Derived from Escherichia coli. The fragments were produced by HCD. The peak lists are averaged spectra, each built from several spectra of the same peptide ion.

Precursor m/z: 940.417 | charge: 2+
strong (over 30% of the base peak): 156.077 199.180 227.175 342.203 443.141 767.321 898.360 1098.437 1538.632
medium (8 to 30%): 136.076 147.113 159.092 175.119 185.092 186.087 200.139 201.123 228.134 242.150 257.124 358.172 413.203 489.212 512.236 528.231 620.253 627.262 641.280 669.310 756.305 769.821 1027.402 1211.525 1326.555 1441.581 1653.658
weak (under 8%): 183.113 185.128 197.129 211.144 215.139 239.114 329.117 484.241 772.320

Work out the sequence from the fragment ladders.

The uncharged mass of the precursor at m/z 940.417 (2+) is 1878.819 Da.

The y-ion series, read from the C-terminus, with a start of 19.018 (water plus a proton):
y1 156.077: +137.059 = H
y2 257.124: +101.047 = T
y3 358.172: +101.048 = T
y4 489.212: +131.040 = M
y5 620.253: +131.041 = M
y6 767.321: +147.068 = F
y7 898.360: +131.039 = M
y8 1027.402: +129.042 = E
y9 1098.437: +71.035 = A
y10 1211.525: +113.088 = L/I
y11 1326.555: +115.030 = D
y12 1441.581: +115.026 = D
y13 1538.632: +97.051 = P
y14 1653.658: +115.026 = D
Going from the last y ion to the whole peptide (MH+): 226.17 = perhaps L/I + L/I

We read the b series from the N-terminus, starting from a proton (1.007):
b2 227.175: +226.168 = perhaps L/I + L/I
b3 342.203: +115.028 = D
b? 669.310: +327.107 = an unread stretch

So far the sequence reads [226.168 Da]DPDDLAEMFMMTTH, with masses in place of the unread parts. Read L as L or I.

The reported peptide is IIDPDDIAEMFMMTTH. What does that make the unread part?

- II: calculated 226.168, observed 226.168
Whole peptide: calculated 1878.820 Da, measured 1878.819.

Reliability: near certain
What each peak is: y1 156.077, internal IA 185.128, a2 199.180, b2 227.175, y2-H2O 239.114, y2 257.124, b3 342.203, y3 358.172, internal DPDD 443.141, y4 489.212, internal PDDIA 512.236, y5 620.253, internal PDDIAE 641.280, b6 669.310, y6 767.321, y13^2+ 769.821, y7 898.360, y8 1027.402, y9 1098.437, y10 1211.525, y11 1326.555, y12 1441.581, y13 1538.632, y14 1653.658